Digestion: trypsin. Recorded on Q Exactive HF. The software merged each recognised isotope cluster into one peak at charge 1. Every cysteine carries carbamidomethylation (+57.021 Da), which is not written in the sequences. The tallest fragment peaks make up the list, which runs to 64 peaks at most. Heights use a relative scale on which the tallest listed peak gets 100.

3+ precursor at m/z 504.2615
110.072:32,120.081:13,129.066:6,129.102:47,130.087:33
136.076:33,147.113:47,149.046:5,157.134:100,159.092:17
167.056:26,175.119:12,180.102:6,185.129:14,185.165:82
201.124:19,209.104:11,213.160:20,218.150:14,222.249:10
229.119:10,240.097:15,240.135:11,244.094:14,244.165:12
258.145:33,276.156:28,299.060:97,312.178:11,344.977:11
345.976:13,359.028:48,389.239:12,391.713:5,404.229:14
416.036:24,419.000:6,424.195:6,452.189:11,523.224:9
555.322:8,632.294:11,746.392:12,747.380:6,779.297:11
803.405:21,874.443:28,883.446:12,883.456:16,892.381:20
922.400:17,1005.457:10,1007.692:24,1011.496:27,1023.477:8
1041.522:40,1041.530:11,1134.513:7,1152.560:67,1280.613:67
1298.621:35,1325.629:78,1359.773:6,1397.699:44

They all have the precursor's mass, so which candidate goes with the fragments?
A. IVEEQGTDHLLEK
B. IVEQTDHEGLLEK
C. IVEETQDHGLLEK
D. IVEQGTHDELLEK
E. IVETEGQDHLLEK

D
b and y ions matched: 6 for A, 7 for B, 6 for C, 9 for D and 6 for E.

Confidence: near certain
Fragment annotation:
* 110.072 = Imm-H
* 129.102 = y1-H2O
* 130.087 = y1-NH3
* 147.113 = y1
* 185.165 = a2
* 213.160 = b2
* 258.145 = y2-H2O
* 276.156 = y2
* 389.239 = y3
* 424.195 = internal QGTH
* 746.392 = y6
* 747.380 = b7-H2O
* 883.456 = y7
* 1041.522 = y9
* 1152.560 = y10-NH3
* 1280.613 = y11-H2O
* 1298.621 = y11
* 1397.699 = y12